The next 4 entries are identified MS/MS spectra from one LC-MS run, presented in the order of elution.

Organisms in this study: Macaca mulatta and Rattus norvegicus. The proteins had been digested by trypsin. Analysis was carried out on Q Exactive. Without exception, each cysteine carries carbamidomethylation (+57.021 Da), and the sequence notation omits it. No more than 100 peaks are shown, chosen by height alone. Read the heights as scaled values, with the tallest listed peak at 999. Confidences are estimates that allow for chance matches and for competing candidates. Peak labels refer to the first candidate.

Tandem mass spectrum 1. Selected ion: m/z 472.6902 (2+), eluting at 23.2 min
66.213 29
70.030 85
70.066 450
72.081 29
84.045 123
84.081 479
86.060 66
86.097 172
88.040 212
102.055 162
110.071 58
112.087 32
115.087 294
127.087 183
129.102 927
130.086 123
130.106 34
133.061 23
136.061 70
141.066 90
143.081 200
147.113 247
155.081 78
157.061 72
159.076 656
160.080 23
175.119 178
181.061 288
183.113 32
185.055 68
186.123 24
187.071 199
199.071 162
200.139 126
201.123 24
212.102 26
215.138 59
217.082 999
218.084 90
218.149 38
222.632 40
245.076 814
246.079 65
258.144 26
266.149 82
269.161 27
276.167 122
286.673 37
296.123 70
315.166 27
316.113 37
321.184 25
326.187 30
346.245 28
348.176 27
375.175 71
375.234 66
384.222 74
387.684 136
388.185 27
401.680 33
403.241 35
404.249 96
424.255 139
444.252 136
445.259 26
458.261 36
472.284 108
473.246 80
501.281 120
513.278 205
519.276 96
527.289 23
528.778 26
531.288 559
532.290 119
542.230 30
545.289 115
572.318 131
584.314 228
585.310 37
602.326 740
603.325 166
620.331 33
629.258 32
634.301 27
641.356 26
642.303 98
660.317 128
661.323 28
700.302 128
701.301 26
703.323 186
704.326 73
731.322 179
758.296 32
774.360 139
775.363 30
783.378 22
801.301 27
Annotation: V immonium 72.081; E-H2O immonium 84.045; a_1 88.040; E immonium 102.055; R-NH3 immonium 112.087; y_1 175.119; a_2 217.082; a_2 isotope 218.084; y_4-H3PO4++ 222.632; b_2 245.076; b_2 isotope 246.079; y_5-H3PO4++ 266.149; y_2 276.167; b_3 316.113; y_3 375.234; y_4-H3PO4 444.252; y_4-H3PO4 isotope 445.259; y_5-H3PO4 531.288; y_5-H3PO4 isotope 532.290; y_4 542.230; y_6-H3PO4 602.326; y_6-H3PO4 isotope 603.325; y_5 629.258; y_6 700.302; y_6 isotope 701.301
Likeliest peptide: DEASS[+79.9663]VTR (confidence 98%)
Modified residues: phosphorylation on S5; Formula: C33H58N11O19P; Calculated monoisotopic mass: 943.3648 Da; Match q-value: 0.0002

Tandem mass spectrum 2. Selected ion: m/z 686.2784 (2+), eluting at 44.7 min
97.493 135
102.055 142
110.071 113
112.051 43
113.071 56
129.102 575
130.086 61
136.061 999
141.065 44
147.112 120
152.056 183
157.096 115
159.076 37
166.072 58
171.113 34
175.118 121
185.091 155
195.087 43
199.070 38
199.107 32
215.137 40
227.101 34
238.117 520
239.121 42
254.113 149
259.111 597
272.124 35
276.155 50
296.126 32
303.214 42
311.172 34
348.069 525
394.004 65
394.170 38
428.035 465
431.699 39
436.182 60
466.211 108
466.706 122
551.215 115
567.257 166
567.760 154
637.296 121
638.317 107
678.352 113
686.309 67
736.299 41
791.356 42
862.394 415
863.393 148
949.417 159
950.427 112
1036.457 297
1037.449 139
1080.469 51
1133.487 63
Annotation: E immonium 102.055; y_1-H2O 129.102; y_1-NH3 130.086; b_2-H3PO4 141.065; y_1 147.112; b_3-H3PO4 238.117; b_3-H3PO4 isotope 239.121; int PSS-H2O 254.113; int PSS 272.124; y_2 276.155; y_7++ 431.699; y_3 436.182; y_8-H2O++ 466.211; y_8-NH3++ 466.706; y_4 551.215; y_10++ 567.257; y_10++ isotope 567.760; p-H3PO4++ 637.296; y_7 862.394; y_7 isotope 863.393; y_8 949.417; y_8 isotope 950.427; y_9 1036.457
Likeliest peptide: S[+79.9663]APSSPTLDCEK (confidence 99%)
Modified residues: phosphorylation on S1; Formula: C52H87N14O25PS; Calculated monoisotopic mass: 1370.5425 Da; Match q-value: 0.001

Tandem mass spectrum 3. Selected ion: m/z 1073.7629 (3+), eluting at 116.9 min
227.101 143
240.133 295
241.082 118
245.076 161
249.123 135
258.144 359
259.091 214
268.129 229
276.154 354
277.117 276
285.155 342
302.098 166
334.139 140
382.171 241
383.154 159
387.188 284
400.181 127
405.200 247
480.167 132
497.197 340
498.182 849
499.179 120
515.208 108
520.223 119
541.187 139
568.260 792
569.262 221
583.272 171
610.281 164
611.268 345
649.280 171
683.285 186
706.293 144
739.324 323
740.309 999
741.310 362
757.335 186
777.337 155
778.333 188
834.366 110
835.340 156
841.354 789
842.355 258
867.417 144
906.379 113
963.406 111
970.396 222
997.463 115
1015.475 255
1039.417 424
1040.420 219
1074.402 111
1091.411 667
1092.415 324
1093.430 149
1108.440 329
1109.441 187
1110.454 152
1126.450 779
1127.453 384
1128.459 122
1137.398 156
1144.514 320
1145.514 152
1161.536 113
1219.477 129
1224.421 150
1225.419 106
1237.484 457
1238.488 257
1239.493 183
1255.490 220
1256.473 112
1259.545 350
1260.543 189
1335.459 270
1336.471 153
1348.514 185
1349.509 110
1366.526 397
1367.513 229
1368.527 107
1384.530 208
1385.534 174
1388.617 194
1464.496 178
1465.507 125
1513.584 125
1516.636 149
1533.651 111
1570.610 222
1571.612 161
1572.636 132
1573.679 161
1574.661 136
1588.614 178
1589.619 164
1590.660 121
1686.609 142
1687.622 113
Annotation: int EE-H2O 241.082; int ED 245.076; int FE-CO 249.123; y_2-H2O 258.144; int EE 259.091; b_3-NH3 268.129; y_2 276.154; int FE 277.117; b_3 285.155; int DEG 302.098; int GFE 334.139; b_4-H2O 382.171; b_4-NH3 383.154; y_3-H2O 387.188; b_4 400.181; y_3 405.200; b_5-H2O 497.197; b_5-NH3 498.182; b_5 515.208; y_4 568.260; y_4 isotope 569.262; b_6-H2O 610.281; b_6-NH3 611.268; y_5 683.285; b_7-H2O 739.324; y_6 740.309; y_6 isotope 741.310; b_7 757.335; y_7 841.354; y_7 isotope 842.355; b_8-H2O 867.417; y_8 970.396; b_9-NH3 1015.475; y_9-H3PO4 1039.417; y_9-H3PO4 isotope 1040.420; y_10-H3PO4 1126.450; y_10-H3PO4 isotope 1127.453; y_10-H3PO4 2nd isotope 1128.459; y_9 1137.398; b_10-NH3 1144.514; b_10-NH3 isotope 1145.514; b_10 1161.536; y_10 1224.421; y_10 isotope 1225.419; y_11-H3PO4 1255.490; b_11-NH3 1259.545; b_11-NH3 isotope 1260.543; y_11-H2O 1335.459; y_11-H2O isotope 1336.471; y_12-H3PO4 1384.530; y_12-H3PO4 isotope 1385.534; y_12-H2O 1464.496; y_12-H2O isotope 1465.507; b_14-NH3 1516.636; b_14 1533.651; y_14-H3PO4 1588.614; y_14-H3PO4 isotope 1589.619; y_14 1686.609; y_14 isotope 1687.622
Likeliest peptide: QGVDDIEKFEDEGAGFEESS[+79.9663]ETGDYEEK (confidence 98%)
Modified residues: phosphorylation on S20; Formula: C132H192N31O61P; Calculated monoisotopic mass: 3218.2613 Da; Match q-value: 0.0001

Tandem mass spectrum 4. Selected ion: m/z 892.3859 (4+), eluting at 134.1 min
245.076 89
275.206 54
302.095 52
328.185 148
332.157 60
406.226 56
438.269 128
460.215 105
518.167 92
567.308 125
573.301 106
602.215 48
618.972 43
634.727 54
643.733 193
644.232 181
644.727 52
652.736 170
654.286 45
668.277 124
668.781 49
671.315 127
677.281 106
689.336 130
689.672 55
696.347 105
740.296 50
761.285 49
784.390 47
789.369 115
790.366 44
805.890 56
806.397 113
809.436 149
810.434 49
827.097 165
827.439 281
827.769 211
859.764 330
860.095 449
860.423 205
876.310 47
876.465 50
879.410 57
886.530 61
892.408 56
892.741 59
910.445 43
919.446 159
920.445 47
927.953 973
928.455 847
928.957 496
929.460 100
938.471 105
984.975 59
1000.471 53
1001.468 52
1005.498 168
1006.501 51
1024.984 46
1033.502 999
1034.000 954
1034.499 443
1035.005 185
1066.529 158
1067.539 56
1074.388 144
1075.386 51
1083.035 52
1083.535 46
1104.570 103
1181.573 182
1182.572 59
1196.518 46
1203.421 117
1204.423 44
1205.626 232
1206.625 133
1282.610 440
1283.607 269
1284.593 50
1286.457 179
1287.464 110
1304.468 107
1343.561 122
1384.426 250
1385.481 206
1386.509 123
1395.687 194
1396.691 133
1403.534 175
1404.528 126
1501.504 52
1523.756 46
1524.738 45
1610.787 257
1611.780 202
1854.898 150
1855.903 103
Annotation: int DE 245.076; y_2 275.206; b_3 302.095; int PFS 332.157; y_3 438.269; int PFSQ 460.215; b_5 518.167; y_4 567.308; int PFSQL 573.301; b_11-H3PO4++ 602.215; y_15+++ 618.972; b_12-H3PO4++ 652.736; y_17+++ 689.336; y_17+++ isotope 689.672; y_5 696.347; b_7 761.285; y_13++ 805.890; y_6 809.436; y_6 isotope 810.434; b_8 876.310; y_14++ 879.410; y_15-NH3++ 919.446; y_15++ 927.953; y_15++ isotope 928.455; y_15++ 2nd isotope 928.957; y_15++ 3rd isotope 929.460; y_7 938.471; y_16++ 984.975; y_17-NH3++ 1024.984; y_17++ 1033.502; y_17++ isotope 1034.000; y_17++ 2nd isotope 1034.499; y_17++ 3rd isotope 1035.005; y_8 1066.529; y_8 isotope 1067.539; b_10-H3PO4 1074.388; b_10-H3PO4 isotope 1075.386; y_18++ 1083.035; y_18++ isotope 1083.535; y_9 1181.573; y_9 isotope 1182.572; b_11-H3PO4 1203.421; b_11-H3PO4 isotope 1204.423; y_10 1282.610; y_10 isotope 1283.607; b_12-H3PO4 1304.468; b_12-H2O 1384.426; y_11 1395.687; y_11 isotope 1396.691; b_13-H3PO4 1403.534; b_13-H3PO4 isotope 1404.528; b_13 1501.504; y_12 1523.756; y_13 1610.787; y_13 isotope 1611.780; y_15 1854.898; y_15 isotope 1855.903
Likeliest peptide: GDEDTKDDS[+79.9663]EETVPNPFSQLTDQELEEYKK (confidence 99%)
Modified residues: phosphorylation on S9; Formula: C147H225N36O65P; Calculated monoisotopic mass: 3565.5145 Da; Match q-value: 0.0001